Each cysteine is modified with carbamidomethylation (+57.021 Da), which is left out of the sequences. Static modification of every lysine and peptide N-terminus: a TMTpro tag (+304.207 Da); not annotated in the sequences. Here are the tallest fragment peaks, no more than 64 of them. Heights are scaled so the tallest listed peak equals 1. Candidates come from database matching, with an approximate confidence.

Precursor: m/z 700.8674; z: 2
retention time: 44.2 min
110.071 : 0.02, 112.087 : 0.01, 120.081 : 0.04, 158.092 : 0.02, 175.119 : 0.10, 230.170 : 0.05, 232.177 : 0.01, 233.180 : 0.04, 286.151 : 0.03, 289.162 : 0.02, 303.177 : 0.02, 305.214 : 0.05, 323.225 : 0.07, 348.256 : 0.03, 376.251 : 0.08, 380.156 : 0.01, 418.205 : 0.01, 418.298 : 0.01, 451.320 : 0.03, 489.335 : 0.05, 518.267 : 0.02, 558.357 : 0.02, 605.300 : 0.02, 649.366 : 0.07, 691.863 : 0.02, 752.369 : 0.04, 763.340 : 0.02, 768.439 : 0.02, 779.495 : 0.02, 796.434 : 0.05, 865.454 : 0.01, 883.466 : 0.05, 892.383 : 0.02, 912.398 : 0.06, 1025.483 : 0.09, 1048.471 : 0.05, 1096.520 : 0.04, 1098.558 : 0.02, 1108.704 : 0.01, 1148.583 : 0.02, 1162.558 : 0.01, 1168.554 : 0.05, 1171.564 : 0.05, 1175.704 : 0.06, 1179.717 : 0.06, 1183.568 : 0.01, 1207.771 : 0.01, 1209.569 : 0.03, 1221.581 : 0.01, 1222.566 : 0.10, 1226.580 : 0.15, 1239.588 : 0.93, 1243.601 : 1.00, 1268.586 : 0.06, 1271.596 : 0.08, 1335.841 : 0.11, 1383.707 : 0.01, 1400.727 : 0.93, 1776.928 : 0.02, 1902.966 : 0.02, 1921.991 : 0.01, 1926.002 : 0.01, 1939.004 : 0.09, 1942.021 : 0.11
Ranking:
* ALCFSSQQR 99%
Mods: only the fixed ones | Mass error: -0.0 ppm | Bond coverage: 7 of 8
Fragment assignments: y1 at 175.119; y2 at 303.177; y4 at 518.267; y5 at 605.300; y6 at 752.369; y7 at 912.398; y8 at 1025.483; b1 at 376.251; b2 at 489.335; b3 at 649.366; b4 at 796.434; b5 at 883.466; b7 at 1098.558; y1-17 at 158.092; y2-17 at 286.151; b5-18 at 865.454; a1 at 348.256; a4 at 768.439; precursor-18^2 at 691.863; precursor at 1400.727; imm R-17 at 112.087; imm F at 120.081; cleaved tag at 305.214

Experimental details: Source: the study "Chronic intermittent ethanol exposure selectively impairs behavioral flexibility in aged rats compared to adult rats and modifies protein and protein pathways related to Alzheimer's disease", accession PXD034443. Source species: Rattus norvegicus. Recorded for this sample: material: hippocampus; time: aged (70 weeks old at start); tmt mix: ethanol gavage and water gavage rats; fraction: 10. The digestion used trypsin. Measured on Q Exactive HF.